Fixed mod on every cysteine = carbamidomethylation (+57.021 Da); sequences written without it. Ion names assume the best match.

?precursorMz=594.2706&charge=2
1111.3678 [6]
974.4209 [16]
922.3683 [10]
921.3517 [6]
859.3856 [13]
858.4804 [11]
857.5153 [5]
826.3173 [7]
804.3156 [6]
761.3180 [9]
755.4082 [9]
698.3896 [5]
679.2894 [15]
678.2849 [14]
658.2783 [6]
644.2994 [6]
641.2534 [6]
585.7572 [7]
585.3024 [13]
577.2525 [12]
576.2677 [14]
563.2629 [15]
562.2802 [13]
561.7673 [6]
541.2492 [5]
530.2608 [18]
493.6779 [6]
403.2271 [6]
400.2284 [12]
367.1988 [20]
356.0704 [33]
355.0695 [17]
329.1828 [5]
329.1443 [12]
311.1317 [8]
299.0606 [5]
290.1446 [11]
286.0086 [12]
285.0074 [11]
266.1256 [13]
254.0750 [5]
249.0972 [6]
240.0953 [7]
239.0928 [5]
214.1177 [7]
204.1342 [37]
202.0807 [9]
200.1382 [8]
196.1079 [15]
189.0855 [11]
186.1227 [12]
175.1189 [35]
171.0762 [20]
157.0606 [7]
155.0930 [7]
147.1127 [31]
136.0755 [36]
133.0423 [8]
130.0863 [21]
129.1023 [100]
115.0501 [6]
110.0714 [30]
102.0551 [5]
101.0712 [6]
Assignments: 129.1023: y1-H2O, 204.1342: y2, 136.0755: immonium Y, 147.1127: y1, 130.0863: y1-NH3, 367.1988: y3, 530.2608: y4, 974.4209: y8, 196.1079: b2-H2O, 859.3856: y7, 329.1443: b3, 186.1227: a2, 311.1317: b3-H2O, 585.7572: prec-NH3++, 214.1177: b2, 101.0712: immonium Q, 658.2783: b6, 804.3156: b7-NH3, 644.2994: y5, 641.2534: b6-NH3
Best candidate: [Formyl]-GKDSQNYYGK, 0.85
Matched intensity: 45%; Bond coverage: 7 of 9; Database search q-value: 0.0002; Protein: Choline transporter-like protein 2 (Slc44a2, Q8BY89); Taxon: Mus musculus; Precursor neutral mass: 1186.527 Da; Residues the ladder does not order: G1-K2, S4-Q5

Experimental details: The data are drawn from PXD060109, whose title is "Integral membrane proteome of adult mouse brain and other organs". The sample material stems from Mus musculus. Experimental condition: genotype: wild type; material: skeletal muscle; extract: integral membrane fraction (carbonate-extracted); time: adult. Proteolysis was carried out with trypsin.